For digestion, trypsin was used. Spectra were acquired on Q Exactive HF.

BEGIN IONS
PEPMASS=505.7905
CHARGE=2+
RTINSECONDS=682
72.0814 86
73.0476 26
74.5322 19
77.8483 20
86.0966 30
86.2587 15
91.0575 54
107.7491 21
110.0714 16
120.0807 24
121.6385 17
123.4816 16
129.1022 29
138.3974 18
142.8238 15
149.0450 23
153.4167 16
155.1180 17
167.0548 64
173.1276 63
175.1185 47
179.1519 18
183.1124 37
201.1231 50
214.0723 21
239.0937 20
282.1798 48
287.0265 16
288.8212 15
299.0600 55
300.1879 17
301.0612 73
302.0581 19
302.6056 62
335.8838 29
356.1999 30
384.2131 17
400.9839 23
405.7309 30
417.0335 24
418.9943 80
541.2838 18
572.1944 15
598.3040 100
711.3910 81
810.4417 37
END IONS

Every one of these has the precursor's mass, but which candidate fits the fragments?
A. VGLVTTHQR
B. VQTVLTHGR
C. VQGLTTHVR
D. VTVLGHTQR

Answer: D
Matched b and y ions per candidate: 2 for A, 1 for B, 1 for C and 8 for D.

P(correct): 99%
Assigned peaks: y5 598.3040, imm(V) 72.0814, y6 711.3910, a2 173.1276, b2 201.1231, b3-H2O 282.1798, y1 175.1185, b2-H2O 183.1124, y6++ 356.1999, imm(L/I) 86.0966, y7++ 405.7309, y4 541.2838, b3 300.1879, imm(H) 110.0714